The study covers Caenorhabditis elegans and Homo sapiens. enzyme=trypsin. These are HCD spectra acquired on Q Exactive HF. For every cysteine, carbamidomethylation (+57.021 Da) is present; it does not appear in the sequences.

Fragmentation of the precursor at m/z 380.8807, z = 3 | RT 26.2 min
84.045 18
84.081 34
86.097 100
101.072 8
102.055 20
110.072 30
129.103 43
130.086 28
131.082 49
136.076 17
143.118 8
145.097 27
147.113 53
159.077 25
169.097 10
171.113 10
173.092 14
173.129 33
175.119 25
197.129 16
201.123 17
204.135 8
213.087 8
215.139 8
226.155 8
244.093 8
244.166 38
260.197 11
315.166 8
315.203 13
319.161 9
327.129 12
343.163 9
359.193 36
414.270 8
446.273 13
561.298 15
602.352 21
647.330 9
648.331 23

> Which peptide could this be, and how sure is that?
KPVDESAVAPK
Confidence: 99%

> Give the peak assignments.
* 147.113 = y1
* 129.103 = y1-H2O
* 244.166 = y2
* 84.081 = imm K-NH3
* 130.086 = y1-NH3
* 102.055 = imm E
* 84.045 = imm E-H2O
* 315.203 = y3
* 226.155 = b2
* 414.270 = y4

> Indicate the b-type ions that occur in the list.
b2.

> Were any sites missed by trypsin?
None present.

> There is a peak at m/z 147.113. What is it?
The m/z 147.113 peak is y1, meaning the last residue (K), charge 1+.